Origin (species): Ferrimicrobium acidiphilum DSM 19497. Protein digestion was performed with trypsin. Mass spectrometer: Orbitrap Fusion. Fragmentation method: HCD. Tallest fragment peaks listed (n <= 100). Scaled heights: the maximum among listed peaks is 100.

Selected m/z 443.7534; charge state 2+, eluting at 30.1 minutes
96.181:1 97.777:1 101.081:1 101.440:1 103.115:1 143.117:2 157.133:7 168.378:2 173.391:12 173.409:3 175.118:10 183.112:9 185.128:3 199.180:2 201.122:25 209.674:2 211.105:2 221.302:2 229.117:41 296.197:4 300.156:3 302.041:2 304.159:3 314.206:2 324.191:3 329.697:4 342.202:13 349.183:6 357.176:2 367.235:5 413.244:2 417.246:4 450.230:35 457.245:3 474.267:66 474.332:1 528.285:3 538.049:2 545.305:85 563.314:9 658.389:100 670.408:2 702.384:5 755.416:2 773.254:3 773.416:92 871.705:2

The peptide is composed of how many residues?
Residue count: 8.

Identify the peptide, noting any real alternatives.
IDLAGLER [99%]

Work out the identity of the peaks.
157.133 → internal-LA-CO
175.118 → y1
185.128 → internal-LA
201.122 → a2
211.105 → b2-H2O
229.117 → b2
300.156 → internal-DLA
304.159 → y2
314.206 → a3
324.191 → b3-H2O
329.697 → y6^2+
342.202 → b3
357.176 → internal-DLAG
413.244 → b4
417.246 → y3
457.245 → y4-NH3
474.267 → y4
545.305 → y5
658.389 → y6
773.416 → y7